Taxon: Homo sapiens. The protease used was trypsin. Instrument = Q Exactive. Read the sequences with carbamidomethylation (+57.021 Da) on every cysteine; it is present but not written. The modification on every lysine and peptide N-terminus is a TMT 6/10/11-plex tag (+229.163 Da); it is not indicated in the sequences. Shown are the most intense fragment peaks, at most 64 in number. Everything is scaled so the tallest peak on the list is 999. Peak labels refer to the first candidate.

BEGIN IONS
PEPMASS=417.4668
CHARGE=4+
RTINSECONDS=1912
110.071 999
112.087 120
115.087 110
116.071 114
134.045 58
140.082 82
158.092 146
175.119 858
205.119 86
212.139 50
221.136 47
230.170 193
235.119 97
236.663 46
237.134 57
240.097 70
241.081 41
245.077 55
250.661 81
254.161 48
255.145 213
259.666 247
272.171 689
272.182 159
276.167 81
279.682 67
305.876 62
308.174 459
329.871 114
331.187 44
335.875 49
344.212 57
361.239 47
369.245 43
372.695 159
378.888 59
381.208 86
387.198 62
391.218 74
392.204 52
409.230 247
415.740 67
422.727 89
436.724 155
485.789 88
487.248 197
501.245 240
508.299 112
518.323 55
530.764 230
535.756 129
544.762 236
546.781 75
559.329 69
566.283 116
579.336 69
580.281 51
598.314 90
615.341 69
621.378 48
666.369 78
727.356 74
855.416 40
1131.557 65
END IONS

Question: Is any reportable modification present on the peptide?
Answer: Yes. Mods: deamidation on N3.

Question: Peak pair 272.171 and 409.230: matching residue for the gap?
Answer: A difference of 137.059 is observed; it matches histidine (H), residue mass 137.059.

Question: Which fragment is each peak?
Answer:
mz,ion
110.071,imm H
112.087,imm R-NH3
158.092,y1-NH3
175.119,y1
205.119,y3++
230.170,whole tag
235.119,int HP
237.134,int VH
245.077,int N(+0.98)E
250.661,b2++
254.161,y2-H2O
255.145,y2-NH3
272.171,y2
308.174,b3++
344.212,b1
372.695,b4++
391.218,y3-H2O
392.204,y3-NH3
409.230,y3
436.724,b5++
501.245,b6++
508.299,y4
535.756,b7-H2O++
544.762,b7++
579.336,y5
580.281,b8++
598.314,b3-NH3
615.341,b3
666.369,y6
727.356,b4-NH3
855.416,b5-NH3

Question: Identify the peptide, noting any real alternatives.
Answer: NRN(+0.98)EQESAVHPR [0.99]

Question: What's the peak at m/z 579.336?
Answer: The ion y5 accounts for m/z 579.336: the last 5 residues (AVHPR), charge 1+.

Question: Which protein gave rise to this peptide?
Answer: Drebrin-like protein (DBNL, Q9UJU6), residues 247 to 258.